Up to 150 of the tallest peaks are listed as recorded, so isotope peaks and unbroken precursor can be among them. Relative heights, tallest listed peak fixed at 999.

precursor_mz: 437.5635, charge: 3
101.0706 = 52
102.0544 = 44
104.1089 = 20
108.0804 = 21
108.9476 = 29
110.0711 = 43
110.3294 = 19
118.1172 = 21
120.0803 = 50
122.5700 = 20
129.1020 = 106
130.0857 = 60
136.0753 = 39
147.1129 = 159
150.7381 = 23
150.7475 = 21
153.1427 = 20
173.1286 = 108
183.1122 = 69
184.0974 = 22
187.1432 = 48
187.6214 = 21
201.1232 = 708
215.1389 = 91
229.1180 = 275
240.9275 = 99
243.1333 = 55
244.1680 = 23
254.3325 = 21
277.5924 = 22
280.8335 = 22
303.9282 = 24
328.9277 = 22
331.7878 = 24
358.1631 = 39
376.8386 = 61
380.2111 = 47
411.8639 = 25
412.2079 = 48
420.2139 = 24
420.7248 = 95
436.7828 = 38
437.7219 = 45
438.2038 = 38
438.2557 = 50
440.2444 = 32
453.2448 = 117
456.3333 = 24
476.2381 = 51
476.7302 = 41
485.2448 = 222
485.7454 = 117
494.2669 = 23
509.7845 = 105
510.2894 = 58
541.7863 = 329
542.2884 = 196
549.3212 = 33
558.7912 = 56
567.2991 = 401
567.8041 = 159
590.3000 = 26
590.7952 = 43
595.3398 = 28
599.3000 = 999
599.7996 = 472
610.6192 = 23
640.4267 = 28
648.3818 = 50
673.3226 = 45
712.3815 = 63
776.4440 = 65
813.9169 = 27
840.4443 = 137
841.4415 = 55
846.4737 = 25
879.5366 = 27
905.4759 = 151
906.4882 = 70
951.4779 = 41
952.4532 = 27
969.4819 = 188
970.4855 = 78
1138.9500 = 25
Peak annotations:
147.1129	y1+ +K
549.3212	y4+ +RM[+15.9949]V
712.3815	y5+ +Y
840.4443	y6+ +Q
420.7248	y6++
969.4819	y7+ +E
485.2448	y7++
541.7863	y8++ +I
229.1180	b2+ +LD
599.3000	b5+ +IEQ
129.1020	y1-H2O+
130.0857	y1-NH3+
648.3818	y5-CH4SO+
776.4440	y6-CH4SO+
412.2079	y6-NH3++
951.4779	y7-H2O+
952.4532	y7-NH3+
453.2448	y7-CH4SO++
476.2381	y7-H2O++
476.7302	y7-NH3++
509.7845	y8-CH4SO++
590.3000	y9-H2O++
201.1232	a2+
215.1389	int IE-CO
243.1333	int IE
358.1631	int DIE
101.0706	imm Q
102.0544	imm E
136.0753	imm Y
485.7454	y7++ 13C
510.2894	y8-CH4SO++ 13C
542.2884	y8++ 13C
841.4415	y6+ 13C
970.4855	y7+ 13C
Sequence: LDIEQYRM[+15.9949]VK
Assignment confidence: 99%
Chemical formula: C57H95N15O18S; Monoisotopic mass: 1309.6700 Da; Bond coverage: 6 of 9; Organism: Homo sapiens; Stretches of unproven order: L1-D2, R7-V9

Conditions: Source organism: Homo sapiens. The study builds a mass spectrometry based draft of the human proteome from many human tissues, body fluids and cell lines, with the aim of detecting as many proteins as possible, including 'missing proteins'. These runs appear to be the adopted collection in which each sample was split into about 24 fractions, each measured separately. The protease here was trypsin. Tandem mass spectra were obtained by HCD.